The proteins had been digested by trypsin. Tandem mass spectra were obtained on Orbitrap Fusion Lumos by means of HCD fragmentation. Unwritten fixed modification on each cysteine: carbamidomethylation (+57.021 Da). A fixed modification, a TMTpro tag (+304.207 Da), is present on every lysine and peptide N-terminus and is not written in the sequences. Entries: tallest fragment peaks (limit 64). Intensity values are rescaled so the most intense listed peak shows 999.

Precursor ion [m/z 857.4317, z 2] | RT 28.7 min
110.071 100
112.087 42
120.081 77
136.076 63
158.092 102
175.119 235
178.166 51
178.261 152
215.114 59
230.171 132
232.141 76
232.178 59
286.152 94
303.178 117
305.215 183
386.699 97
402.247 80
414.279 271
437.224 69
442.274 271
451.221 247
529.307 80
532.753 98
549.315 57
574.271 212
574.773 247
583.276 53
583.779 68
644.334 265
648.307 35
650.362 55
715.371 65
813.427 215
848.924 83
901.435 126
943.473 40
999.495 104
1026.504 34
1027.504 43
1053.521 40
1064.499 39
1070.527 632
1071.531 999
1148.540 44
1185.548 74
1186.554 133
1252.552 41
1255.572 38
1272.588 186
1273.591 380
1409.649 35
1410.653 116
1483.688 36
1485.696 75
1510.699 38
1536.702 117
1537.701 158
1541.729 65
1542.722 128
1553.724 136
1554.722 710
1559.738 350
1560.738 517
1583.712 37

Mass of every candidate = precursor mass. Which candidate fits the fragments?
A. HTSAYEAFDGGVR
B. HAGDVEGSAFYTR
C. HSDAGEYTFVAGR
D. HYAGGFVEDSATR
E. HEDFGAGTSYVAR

Select C (HSDAGEYTFVAGR). The b and y ions that match come to 3 for A, 3 for B, 20 for C, 3 for D and 3 for E.

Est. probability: 99%
Peak identities:
1070.527  y10
442.274  b1
414.279  a1
644.334  b3
451.221  b6++
574.773  b8-H2O++ 13C
175.119  y1
813.427  y7
574.271  b8-H2O++
1272.588  y12
305.215  tag ion
901.435  b6
303.178  y3
999.495  y9
158.092  y1-NH3
110.071  Imm-H
532.753  b7++
286.152  y3-NH3
848.924  precursor-NH3++
529.307  b2
402.247  y4
120.081  Imm-F
232.141  y2
1185.548  y11
583.779  b8++ 13C
715.371  b4
136.076  Imm-Y
215.114  y2-NH3
549.315  y5
650.362  y6
583.276  b8++
112.087  Imm-R-NH3
1064.499  b7
1255.572  y12-NH3